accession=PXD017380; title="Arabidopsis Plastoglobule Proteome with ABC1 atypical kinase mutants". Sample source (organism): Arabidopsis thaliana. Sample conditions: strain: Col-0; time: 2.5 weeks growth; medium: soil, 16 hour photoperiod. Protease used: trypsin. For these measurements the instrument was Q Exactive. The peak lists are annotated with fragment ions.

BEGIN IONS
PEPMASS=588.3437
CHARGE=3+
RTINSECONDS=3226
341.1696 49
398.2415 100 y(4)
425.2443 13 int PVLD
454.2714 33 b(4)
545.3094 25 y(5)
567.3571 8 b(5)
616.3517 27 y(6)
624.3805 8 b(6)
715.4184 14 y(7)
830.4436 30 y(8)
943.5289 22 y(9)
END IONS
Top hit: (fo)-IAQIIGPVLDVAFPPGK
Est. probability: 0.75
Observed mass: 1762.009 Da